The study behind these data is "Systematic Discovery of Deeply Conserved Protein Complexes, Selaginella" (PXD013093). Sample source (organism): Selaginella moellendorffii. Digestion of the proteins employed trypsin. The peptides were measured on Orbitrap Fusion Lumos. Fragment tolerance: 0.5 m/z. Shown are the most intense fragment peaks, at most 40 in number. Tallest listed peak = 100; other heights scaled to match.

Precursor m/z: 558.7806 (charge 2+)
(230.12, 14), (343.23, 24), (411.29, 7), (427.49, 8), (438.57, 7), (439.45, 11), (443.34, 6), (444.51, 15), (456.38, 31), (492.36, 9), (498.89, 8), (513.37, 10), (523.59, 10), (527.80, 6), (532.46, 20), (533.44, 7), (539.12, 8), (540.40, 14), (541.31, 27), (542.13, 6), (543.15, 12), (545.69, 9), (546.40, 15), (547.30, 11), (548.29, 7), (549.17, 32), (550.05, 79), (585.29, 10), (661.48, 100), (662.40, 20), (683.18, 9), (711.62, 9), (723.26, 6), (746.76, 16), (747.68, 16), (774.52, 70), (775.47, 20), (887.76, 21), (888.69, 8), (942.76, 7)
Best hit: DNLIEDLER (confidence 0.99)
Modifications: none | Theoretical neutral mass: 1115.5459 Da | Mass error: +0.7 ppm | Bonds covered: 5 of 8 | Precursor neutral mass: 1115.547 Da
Explained peaks:
- 230.12: b2
- 343.23: b3
- 438.57: b4-18
- 439.45: b4-17
- 444.51: y7^2
- 456.38: b4
- 532.46: y4
- 533.44: y4 iso1
- 550.05: prec-18^2
- 585.29: b5
- 661.48: y5
- 662.40: y5 iso1
- 774.52: y6
- 775.47: y6 iso1
- 887.76: y7
- 888.69: y7 iso1
- 942.76: b8